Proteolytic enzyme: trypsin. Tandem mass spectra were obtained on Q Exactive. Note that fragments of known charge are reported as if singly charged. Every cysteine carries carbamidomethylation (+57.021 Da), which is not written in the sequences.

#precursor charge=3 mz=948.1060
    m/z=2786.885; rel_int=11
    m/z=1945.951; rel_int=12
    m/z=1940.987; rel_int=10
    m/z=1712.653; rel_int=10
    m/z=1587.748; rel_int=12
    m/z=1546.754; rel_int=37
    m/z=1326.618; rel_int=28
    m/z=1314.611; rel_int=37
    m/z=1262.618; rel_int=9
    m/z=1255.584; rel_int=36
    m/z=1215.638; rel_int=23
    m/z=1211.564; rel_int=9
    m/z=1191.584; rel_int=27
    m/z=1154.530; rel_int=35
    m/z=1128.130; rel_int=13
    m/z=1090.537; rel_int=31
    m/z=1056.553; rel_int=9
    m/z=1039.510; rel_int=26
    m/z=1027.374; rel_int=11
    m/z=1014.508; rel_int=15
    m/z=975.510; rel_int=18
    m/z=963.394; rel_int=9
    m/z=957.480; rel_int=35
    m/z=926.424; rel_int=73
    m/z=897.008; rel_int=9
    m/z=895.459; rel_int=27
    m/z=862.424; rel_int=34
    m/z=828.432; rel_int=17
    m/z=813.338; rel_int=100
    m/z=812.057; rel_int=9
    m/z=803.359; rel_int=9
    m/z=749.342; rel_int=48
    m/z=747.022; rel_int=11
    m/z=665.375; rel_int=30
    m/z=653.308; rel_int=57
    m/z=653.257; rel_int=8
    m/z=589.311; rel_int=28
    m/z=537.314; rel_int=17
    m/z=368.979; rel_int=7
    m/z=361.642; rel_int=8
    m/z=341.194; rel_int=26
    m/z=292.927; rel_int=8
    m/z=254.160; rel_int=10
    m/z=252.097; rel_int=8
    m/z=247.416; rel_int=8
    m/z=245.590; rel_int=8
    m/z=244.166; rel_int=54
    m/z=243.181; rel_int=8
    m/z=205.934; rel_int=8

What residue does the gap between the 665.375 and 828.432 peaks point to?
gap=163.057; residue=tyrosine (Y); residue mass=163.063

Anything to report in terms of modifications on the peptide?
Yes. Mods: oxidation on M23.

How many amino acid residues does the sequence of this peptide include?
26 residues long.

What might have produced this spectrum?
{"PSRPVQYEGGGADTTATDIICPM[Oxidation]YAR": "fairly confident", "PSRPVQYEGGGADTTATDIICP[Oxidation]MYAR": "doubtful"}

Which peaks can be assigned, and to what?
y6 (813.34), y7 (926.42), y5 (653.31), y6-CH4SO (749.34), b13 (1314.61), y10 (1255.58), b8 (957.48), y9 (1154.53), y7-CH4SO (862.42), y9-CH4SO (1090.54), b6 (665.38), y5-CH4SO (589.31), y11 (1326.62), y10-CH4SO (1191.58), b3 (341.19), y8 (1039.51), y8-CH4SO (975.51), b7 (828.43), b5 (537.31), b9 (1014.51), b16 (1587.75), int. RP (254.16), y11-CH4SO (1262.62)